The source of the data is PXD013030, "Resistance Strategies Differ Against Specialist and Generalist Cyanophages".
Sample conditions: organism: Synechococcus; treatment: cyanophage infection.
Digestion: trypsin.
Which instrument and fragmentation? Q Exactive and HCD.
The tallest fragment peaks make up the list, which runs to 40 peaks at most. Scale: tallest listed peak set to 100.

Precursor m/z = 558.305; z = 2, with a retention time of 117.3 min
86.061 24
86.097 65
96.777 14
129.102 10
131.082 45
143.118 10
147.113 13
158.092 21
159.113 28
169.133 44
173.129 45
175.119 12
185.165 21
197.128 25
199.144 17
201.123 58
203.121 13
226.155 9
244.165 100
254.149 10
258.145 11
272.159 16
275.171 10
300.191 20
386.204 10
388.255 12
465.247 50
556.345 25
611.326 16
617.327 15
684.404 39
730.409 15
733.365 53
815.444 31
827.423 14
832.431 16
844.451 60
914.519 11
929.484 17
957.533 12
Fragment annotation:
ion	m/z
y1 +K	147.11
y2 +Q	275.17
y3 +L	388.26
y5 +ND	617.33
y6 +L	730.41
y7 +N	844.45
y8 +L	957.53
b2 +[Carbamidomethyl]-TL	272.16
b3 +N	386.20
y1-H2O	129.10
y2-NH3	258.15
y7-NH3	827.42
b2-H2O	254.15
a1	131.08
a2	244.17
immonium L/I	86.10
Possible peptides:
1. [Carbamidomethyl]-TLNLNDLQK [75%]
2. none of these [25%]